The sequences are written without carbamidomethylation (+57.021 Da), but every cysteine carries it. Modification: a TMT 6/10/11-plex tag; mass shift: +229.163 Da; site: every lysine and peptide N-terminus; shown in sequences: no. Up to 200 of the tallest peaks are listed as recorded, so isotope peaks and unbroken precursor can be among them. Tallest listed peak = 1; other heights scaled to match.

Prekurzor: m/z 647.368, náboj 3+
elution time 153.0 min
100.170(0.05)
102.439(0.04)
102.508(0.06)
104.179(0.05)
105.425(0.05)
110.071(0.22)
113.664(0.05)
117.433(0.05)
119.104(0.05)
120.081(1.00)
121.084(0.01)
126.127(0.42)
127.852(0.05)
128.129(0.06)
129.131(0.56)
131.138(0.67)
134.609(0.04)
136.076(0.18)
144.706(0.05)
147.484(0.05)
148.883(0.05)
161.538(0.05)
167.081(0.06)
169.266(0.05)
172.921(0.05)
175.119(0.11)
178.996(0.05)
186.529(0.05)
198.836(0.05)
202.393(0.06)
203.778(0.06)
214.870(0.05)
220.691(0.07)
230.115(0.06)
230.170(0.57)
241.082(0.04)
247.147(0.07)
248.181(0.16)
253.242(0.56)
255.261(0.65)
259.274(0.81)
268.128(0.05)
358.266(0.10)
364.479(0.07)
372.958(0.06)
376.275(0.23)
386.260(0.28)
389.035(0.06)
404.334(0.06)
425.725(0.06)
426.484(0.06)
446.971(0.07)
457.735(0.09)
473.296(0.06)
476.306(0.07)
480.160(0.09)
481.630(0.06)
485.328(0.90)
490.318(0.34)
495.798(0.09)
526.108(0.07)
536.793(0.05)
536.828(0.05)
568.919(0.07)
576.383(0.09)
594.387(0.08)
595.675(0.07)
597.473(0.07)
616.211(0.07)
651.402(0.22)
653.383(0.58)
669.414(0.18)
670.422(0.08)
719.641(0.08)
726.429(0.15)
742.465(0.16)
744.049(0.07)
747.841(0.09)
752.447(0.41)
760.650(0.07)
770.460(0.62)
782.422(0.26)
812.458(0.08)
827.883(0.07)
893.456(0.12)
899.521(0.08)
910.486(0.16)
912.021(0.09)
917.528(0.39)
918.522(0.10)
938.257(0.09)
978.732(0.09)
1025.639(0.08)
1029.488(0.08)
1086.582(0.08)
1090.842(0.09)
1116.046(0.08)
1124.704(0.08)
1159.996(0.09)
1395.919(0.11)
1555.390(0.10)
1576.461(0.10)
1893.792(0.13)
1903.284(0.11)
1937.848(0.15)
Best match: GVVPSTFLQEYNK
ID confidence: 99%
Theoretical neutral mass: 1939.0821 Da; Share of listed intensity explained: 53%; Source protein: Nephrocystin-1 (MGAL_10B083387, A0A8B6HGC3)
Explained peaks:
mz,ion
376.28,y1
490.32,y2
653.38,y3
782.42,y4
910.49,y5
386.26,b2
485.33,b3
669.41,b5
770.46,b6
917.53,b7
473.30,y2-NH3
893.46,y5-NH3
651.40,b5-H2O
752.45,b6-H2O
899.52,b7-H2O
358.27,a2
742.47,a6
120.08,immonium F
136.08,immonium Y
230.17,whole tag
126.13,reporter ion
128.13,reporter ion
129.13,reporter ion
131.14,reporter ion
121.08,immonium F isotope
670.42,b5 isotope

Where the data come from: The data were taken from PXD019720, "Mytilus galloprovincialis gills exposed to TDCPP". The sample was taken from Mytilus galloprovincialis. Sample conditions: run type: fraction series; material: gills; mixed conditions: control, solvent control (acetone) and TDCPP 10 µg/L at 7 and 28 days; extract: high pH reversed-phase peptide fraction; fraction: fraction 6. Peptides were generated by digestion with trypsin. Spectra from LTQ Orbitrap Elite.